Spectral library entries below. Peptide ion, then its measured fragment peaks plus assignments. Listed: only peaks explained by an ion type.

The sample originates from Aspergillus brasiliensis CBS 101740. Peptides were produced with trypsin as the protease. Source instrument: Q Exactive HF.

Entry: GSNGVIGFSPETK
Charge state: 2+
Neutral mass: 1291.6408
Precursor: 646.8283
120.081|100 "immonium F",
129.102|76 "y1-H2O",
130.086|20 "y1-NH3",
147.112|26 "y1",
316.124|36 "b4",
397.183|25 "b5-H2O",
474.254|73 "y4",
561.287|37 "y5",
765.378|92 "y7",
878.460|76 "y8"
END
ID confidence: very high, 99%

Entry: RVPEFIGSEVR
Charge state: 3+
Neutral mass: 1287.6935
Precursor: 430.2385
112.087|6 "immonium R-NH3",
120.081|61 "b2-NH3++",
158.092|9 "y1-NH3",
175.118|36 "y1",
256.176|11 "b2",
257.157|8 "y2-NH3",
274.101|8 "internal GSE",
274.187|31 "y2",
454.273|11 "a4",
482.271|67 "b4",
490.258|13 "y4",
529.269|9 "y5-H2O",
547.282|100 "y5",
629.339|72 "b5",
660.367|14 "y6"
END
ID confidence: very high, 99%